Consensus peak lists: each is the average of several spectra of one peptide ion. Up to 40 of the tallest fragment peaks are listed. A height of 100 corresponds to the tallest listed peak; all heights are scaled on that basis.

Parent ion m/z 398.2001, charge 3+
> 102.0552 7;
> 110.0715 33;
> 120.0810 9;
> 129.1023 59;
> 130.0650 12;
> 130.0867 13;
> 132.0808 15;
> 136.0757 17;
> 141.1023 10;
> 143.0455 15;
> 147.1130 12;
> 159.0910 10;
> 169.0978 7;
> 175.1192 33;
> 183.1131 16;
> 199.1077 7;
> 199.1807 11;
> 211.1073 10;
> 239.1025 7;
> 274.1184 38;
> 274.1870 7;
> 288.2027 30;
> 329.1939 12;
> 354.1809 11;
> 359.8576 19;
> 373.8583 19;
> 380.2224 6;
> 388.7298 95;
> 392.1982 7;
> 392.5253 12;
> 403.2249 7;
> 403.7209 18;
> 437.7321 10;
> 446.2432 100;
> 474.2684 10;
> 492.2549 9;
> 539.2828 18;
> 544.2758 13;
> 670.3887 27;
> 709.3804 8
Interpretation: DWDKRYPGR
Confidence: secure
Next best: none found
Modifications: none | Formula: C53H77N17O15 | Monoisotopic mass: 1191.5785 Da | Matched intensity: 49% | Cleavages seen: 6 of 8 | Stretches of unproven order: K4-R5, P7-G8
Peak identities:
175.1192: y1
329.1939: y3
492.2549: y4
388.7298: y6++
446.2432: y7++
539.2828: y8++
359.8576: y8+++
437.7321: y7-NH3++
274.1184: a2
392.1982: parent-H2O+++
392.5253: parent-NH3+++
136.0757: Y immonium
159.0910: W immonium

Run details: The material is from Escherichia coli. Dissociation method: HCD.